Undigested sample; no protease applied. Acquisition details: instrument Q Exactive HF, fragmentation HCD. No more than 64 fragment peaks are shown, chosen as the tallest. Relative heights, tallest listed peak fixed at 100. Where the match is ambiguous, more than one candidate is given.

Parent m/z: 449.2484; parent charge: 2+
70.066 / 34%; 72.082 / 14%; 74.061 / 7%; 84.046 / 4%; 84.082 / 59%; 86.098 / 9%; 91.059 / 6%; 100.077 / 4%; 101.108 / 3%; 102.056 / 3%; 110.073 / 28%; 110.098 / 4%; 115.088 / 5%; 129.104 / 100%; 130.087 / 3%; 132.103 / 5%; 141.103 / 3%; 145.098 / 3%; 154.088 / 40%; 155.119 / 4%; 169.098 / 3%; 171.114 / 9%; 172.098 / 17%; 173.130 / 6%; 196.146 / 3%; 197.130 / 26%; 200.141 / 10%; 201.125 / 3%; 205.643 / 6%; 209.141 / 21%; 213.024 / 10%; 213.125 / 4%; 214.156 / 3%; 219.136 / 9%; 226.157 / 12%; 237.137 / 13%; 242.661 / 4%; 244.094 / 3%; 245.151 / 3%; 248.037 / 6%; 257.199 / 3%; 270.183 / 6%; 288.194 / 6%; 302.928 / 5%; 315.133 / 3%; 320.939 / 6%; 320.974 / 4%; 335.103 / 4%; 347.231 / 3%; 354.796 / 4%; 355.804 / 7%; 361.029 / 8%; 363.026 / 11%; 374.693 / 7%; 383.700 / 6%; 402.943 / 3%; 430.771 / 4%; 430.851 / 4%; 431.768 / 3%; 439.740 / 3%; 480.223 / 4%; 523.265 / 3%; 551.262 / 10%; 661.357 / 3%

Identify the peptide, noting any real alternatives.
HVDGAAKSL
Confidence: 99%

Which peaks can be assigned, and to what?
132.103 (y1 +L), 219.136 (y2 +S), 347.231 (y3 +K), 661.357 (y7), 237.137 (b2 +HV), 480.223 (b5 +DGA), 551.262 (b6 +A), 383.700 (b8^2 +KS), 201.125 (y2-H2O), 374.693 (b8-H2O^2), 209.141 (a2), 523.265 (a6), 244.094 (internal DGA), 315.133 (internal DGAA), 72.082 (imm. V), 84.082 (imm. K-NH3), 86.098 (imm. L/I), 101.108 (imm. K), 110.073 (imm. H)

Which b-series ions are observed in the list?
b2, b5, b6 and b8.